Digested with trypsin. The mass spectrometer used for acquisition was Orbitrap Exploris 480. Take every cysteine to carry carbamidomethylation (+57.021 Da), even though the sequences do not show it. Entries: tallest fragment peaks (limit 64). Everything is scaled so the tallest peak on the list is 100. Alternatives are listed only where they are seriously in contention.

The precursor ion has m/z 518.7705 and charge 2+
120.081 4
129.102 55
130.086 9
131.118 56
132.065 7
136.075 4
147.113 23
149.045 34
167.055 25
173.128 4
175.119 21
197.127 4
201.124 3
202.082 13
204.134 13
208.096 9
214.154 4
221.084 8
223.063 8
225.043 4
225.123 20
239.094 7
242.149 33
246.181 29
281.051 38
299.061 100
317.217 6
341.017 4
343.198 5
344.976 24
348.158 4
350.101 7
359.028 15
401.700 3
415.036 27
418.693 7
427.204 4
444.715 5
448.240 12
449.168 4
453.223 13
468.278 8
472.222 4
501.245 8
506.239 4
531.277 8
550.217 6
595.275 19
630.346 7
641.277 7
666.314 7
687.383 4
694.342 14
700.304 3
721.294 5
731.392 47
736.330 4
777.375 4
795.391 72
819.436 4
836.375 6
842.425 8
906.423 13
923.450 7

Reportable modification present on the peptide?
Yes, it has oxidation on M5.

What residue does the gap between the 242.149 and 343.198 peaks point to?
The gap is 101.049, which matches threonine (T), residue mass 101.048.

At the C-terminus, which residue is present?
It is lysine (K).

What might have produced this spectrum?
  LQTVM[+15.9949]SDVK, secure

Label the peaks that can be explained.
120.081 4 none
129.102 55 y1-18
130.086 9 y1-17
131.118 56 none
132.065 7 none
136.075 4 none
147.113 23 y1
149.045 34 none
167.055 25 none
173.128 4 none
175.119 21 none
197.127 4 none
201.124 3 none
202.082 13 none
204.134 13 none
208.096 9 none
214.154 4 a2
221.084 8 none
223.063 8 none
225.043 4 none
225.123 20 b2-17
239.094 7 none
242.149 33 b2
246.181 29 y2
281.051 38 none
299.061 100 none
317.217 6 none
341.017 4 none
343.198 5 b3
344.976 24 none
348.158 4 internal TVM[+15.9949]
350.101 7 internal M[+15.9949]SD
359.028 15 none
401.700 3 none
415.036 27 none
418.693 7 none
427.204 4 none
444.715 5 none
448.240 12 y4
449.168 4 internal VM[+15.9949]SD
453.223 13 y8-18^2
468.278 8 none
472.222 4 none
501.245 8 none
506.239 4 none
531.277 8 y5-64
550.217 6 none
595.275 19 y5
630.346 7 y6-64
641.277 7 none
666.314 7 none
687.383 4 none
694.342 14 y6
700.304 3 none
721.294 5 none
731.392 47 y7-64
736.330 4 none
777.375 4 y7-18
795.391 72 y7
819.436 4 none
836.375 6 none
842.425 8 none
906.423 13 y8-17
923.450 7 y8